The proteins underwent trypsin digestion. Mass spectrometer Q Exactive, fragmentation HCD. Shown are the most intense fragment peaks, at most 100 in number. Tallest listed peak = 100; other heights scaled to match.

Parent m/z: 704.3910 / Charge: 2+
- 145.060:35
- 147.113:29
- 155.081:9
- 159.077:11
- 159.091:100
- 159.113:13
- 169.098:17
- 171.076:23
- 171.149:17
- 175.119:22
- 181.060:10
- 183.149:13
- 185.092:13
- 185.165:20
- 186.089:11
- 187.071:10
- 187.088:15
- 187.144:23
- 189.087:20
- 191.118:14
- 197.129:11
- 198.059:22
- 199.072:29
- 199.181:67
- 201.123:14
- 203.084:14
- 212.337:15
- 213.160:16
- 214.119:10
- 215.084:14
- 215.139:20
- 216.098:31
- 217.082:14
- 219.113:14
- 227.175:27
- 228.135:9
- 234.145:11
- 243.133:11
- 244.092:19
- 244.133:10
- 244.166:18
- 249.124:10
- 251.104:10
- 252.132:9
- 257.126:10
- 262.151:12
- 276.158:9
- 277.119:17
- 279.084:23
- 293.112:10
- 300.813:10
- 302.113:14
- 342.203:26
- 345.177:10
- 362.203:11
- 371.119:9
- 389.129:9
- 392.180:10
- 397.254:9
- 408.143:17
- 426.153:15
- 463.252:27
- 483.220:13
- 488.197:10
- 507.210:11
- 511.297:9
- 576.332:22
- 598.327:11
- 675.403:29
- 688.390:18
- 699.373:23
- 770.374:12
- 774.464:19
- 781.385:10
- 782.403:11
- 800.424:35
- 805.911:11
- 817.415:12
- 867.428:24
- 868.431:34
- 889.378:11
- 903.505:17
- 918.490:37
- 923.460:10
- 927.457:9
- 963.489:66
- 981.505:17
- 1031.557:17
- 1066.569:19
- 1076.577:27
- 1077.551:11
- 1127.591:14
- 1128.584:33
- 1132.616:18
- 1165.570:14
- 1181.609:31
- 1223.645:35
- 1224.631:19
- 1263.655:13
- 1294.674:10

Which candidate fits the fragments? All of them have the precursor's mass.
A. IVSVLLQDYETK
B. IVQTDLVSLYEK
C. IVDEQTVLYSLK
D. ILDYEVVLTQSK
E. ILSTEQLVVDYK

Option D.

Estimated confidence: firm
Interpreted peaks:
- y1, 147.113
- y2, 234.145
- y3, 362.203
- y4, 463.252
- y5, 576.332
- y6, 675.403
- y7, 774.464
- y8, 903.505
- y9, 1066.569
- y10, 1181.609
- y11, 1294.674
- b2, 227.175
- b3, 342.203
- y3-NH3, 345.177
- a2, 199.181